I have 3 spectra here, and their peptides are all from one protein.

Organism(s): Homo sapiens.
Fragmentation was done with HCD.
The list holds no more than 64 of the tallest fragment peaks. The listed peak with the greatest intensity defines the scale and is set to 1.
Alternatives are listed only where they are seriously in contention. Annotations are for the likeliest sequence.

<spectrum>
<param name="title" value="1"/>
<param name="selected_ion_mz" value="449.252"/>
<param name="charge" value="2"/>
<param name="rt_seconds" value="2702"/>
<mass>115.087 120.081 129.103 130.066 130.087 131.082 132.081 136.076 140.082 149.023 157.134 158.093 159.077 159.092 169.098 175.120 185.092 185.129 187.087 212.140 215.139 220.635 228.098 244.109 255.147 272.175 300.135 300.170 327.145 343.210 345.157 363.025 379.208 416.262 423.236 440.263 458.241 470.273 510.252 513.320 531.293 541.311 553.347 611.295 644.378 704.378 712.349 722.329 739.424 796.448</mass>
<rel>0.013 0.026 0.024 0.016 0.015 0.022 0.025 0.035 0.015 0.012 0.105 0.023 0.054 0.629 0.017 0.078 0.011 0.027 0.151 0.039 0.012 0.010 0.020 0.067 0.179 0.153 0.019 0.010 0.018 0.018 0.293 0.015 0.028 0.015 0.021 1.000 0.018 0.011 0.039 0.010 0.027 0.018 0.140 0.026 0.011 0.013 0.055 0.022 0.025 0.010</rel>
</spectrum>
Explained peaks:
175.120 → y1
272.175 → y2
343.210 → y3
440.263 → y4
220.635 → y4^2
553.347 → y5
739.424 → y6
796.448 → y7
159.077 → b2
345.157 → b3
458.241 → b4
158.093 → y1-NH3
255.147 → y2-NH3
423.236 → y4-NH3
327.145 → b3-H2O
131.082 → a2
169.098 → internal-PA
244.109 → internal-GW
300.170 → internal-WI
159.092 → W immonium
Peptide: TGWIPAPR
Reliability: 99%

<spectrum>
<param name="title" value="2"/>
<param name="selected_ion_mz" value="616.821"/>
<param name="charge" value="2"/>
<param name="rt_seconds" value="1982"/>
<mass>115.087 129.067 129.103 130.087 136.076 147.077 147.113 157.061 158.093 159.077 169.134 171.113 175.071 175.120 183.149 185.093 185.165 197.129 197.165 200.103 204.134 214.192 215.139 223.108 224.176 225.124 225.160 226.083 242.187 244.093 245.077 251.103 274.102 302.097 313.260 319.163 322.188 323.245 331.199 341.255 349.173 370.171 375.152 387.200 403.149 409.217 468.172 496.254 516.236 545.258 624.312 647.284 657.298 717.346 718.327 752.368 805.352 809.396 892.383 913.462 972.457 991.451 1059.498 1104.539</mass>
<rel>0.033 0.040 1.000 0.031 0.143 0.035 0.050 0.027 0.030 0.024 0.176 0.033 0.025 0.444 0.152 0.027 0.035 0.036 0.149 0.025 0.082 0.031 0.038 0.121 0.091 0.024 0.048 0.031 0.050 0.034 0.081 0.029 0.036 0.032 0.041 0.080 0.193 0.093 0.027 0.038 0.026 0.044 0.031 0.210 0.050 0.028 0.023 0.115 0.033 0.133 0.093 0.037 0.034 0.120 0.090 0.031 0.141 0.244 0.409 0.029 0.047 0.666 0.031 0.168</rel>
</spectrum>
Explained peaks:
175.120 → y1
387.200 → y3
516.236 → y4
647.284 → y5
718.327 → y6
805.352 → y7
892.383 → y8
991.451 → y9
1104.539 → y10
242.187 → b2
341.255 → b3
158.093 → y1-NH3
370.171 → y3-NH3
224.176 → b2-H2O
225.160 → b2-NH3
323.245 → b3-H2O
214.192 → a2
313.260 → a3
147.077 → internal-SS-CO
157.061 → internal-SS-H2O
159.077 → internal-SA
175.071 → internal-SS
Peptide: KIVSSAMEPDR
Reliability: 99%

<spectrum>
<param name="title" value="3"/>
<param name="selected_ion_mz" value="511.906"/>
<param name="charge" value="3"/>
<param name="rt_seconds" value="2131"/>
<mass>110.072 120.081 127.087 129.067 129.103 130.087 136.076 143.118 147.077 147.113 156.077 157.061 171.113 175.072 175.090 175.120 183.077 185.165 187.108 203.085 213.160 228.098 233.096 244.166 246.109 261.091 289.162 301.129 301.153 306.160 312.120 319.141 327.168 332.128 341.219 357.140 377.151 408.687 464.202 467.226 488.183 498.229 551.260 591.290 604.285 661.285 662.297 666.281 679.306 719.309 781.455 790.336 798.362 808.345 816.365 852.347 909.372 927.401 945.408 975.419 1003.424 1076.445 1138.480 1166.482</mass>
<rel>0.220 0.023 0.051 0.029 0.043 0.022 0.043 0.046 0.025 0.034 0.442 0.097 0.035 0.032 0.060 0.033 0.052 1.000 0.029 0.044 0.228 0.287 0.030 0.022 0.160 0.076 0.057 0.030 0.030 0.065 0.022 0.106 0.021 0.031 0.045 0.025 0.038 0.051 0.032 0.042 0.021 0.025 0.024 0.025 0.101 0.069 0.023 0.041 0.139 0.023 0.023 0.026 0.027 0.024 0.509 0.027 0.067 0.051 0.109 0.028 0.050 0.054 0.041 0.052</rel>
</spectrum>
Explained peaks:
156.077 → y1
319.141 → y2
604.285 → y4
719.309 → y5
816.365 → y6
408.687 → y6^2
945.408 → y7
1076.445 → y8
661.285 → y11^2
213.160 → b2
301.129 → y2-H2O
798.362 → y6-H2O
927.401 → y7-H2O
464.202 → y7-H2O^2
185.165 → a2
147.077 → internal-SS-CO
157.061 → internal-SS-H2O
175.072 → internal-SS
175.090 → internal-AM-CO
187.108 → internal-VS
203.085 → internal-AM
228.098 → internal-SSA-H2O
233.096 → internal-ME-CO
246.109 → internal-SSA
261.091 → internal-ME
332.128 → internal-AME
377.151 → internal-SSAM
498.229 → internal-EPDR
110.072 → H immonium
136.076 → Y immonium
Peptide: IVSSAMEPDREYH
Reliability: 99%

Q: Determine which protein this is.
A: Complement factor H (CFH, P08603).

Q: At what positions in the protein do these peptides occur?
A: KIVSSAMEPDR (156-166), IVSSAMEPDREYH (157-169), TGWIPAPR (312-319).

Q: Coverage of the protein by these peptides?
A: Sequence coverage: 22/1231 residues, 2%.